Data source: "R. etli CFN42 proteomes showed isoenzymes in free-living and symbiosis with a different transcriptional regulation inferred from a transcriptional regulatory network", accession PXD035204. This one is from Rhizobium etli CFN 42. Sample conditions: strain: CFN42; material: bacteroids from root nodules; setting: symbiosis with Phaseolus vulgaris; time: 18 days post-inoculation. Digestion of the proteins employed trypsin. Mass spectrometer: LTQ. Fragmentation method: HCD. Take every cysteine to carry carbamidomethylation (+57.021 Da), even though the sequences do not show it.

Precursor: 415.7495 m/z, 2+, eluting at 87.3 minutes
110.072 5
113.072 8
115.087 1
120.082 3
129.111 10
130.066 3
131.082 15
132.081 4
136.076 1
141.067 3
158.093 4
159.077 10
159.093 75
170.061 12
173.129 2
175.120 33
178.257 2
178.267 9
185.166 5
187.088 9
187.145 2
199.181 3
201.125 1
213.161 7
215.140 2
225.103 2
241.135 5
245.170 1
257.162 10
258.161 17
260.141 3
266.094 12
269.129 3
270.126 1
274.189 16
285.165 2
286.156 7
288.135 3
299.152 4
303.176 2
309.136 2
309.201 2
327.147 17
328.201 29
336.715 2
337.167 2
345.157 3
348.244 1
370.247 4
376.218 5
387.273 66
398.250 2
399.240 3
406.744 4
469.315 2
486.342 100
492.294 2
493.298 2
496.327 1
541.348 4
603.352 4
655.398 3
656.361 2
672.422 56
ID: GTWVIVR
ID confidence: high
Chemical formula: C39H63N11O9
Calculated mass: 829.4810 Da
Precursor error: +4.1 ppm
Matched intensity: 78%
Taxon: Rhizobium etli
Assigned peaks:
131.082 a2
141.067 b2-H2O
158.093 y1-NH3
159.077 b2
159.093 immonium W
175.120 y1
185.166 internal VI-CO
213.161 internal VI
257.162 y2-NH3
258.161 internal WV-CO
260.141 internal TW-CO
270.126 internal TW-H2O
274.189 y2
286.156 internal WV
288.135 internal TW
327.147 b3-H2O
328.201 y5-NH3^2+
336.715 y5^2+
345.157 b3
370.247 y3-NH3
387.273 y3
399.240 internal WVI
406.744 parent-H2O^2+
469.315 y4-NH3
486.342 y4
655.398 y5-NH3
672.422 y5